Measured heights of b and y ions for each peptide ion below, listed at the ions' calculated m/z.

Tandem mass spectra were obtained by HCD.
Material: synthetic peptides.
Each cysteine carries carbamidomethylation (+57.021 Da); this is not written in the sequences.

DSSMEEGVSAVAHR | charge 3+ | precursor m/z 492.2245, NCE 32
1) mz: 156.593, int: 10 = y_2^2
2) mz: 175.119, int: 420 = y_1
3) mz: 192.111, int: 20 = y_3^2
4) mz: 203.066, int: 220 = b_2
5) mz: 241.645, int: 70 = y_4^2
6) mz: 277.164, int: 50 = y_5^2
7) mz: 290.098, int: 60 = b_3
8) mz: 312.178, int: 170 = y_2
9) mz: 320.680, int: 170 = y_6^2
10) mz: 370.214, int: 20 = y_7^2
11) mz: 383.215, int: 560 = y_3
12) mz: 398.725, int: 120 = y_8^2
13) mz: 463.246, int: 110 = y_9^2
14) mz: 482.283, int: 390 = y_4
15) mz: 527.767, int: 170 = y_10^2
16) mz: 550.181, int: 10 = b_5
17) mz: 553.320, int: 330 = y_5
18) mz: 636.804, int: 100 = y_12^2
19) mz: 640.353, int: 1000 = y_6
20) mz: 736.245, int: 20 = b_7
21) mz: 739.421, int: 120 = y_7
22) mz: 796.442, int: 330 = y_8
23) mz: 925.485, int: 220 = y_9
24) mz: 1054.528, int: 100 = y_10

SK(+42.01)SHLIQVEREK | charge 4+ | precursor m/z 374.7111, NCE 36
1) mz: 147.113, int: 260 = y_1
2) mz: 199.111, int: 80 = b_5^3
3) mz: 216.632, int: 50 = y_3^2
4) mz: 241.622, int: 30 = b_4^2
5) mz: 258.145, int: 340 = b_2
6) mz: 276.155, int: 70 = y_2
7) mz: 281.153, int: 20 = y_4^2
8) mz: 298.164, int: 20 = b_5^2
9) mz: 330.687, int: 70 = y_5^2
10) mz: 345.177, int: 120 = b_3
11) mz: 384.556, int: 40 = y_9^3
12) mz: 394.717, int: 60 = y_6^2
13) mz: 413.567, int: 20 = y_10^3
14) mz: 432.257, int: 390 = y_3
15) mz: 451.259, int: 210 = y_7^2
16) mz: 482.236, int: 320 = b_4
17) mz: 507.801, int: 20 = y_8^2
18) mz: 561.299, int: 850 = y_4
19) mz: 576.330, int: 20 = y_9^2
20) mz: 595.320, int: 140 = b_5
21) mz: 660.367, int: 1000 = y_5
22) mz: 708.404, int: 50 = b_6
23) mz: 788.426, int: 620 = y_6
24) mz: 901.510, int: 170 = y_7
25) mz: 1014.594, int: 90 = y_8

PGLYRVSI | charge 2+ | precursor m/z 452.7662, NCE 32
1) mz: 132.102, int: 70 = y_1
2) mz: 155.081, int: 220 = b_2
3) mz: 219.134, int: 70 = y_2
4) mz: 268.166, int: 30 = b_3
5) mz: 294.169, int: 60 = b_5^2
6) mz: 343.703, int: 20 = b_6^2
7) mz: 387.219, int: 30 = b_7^2
8) mz: 474.303, int: 40 = y_4
9) mz: 587.330, int: 30 = b_5
10) mz: 637.367, int: 260 = y_5
11) mz: 686.398, int: 20 = b_6
12) mz: 750.451, int: 220 = y_6
13) mz: 773.430, int: 30 = b_7
14) mz: 807.472, int: 1000 = y_7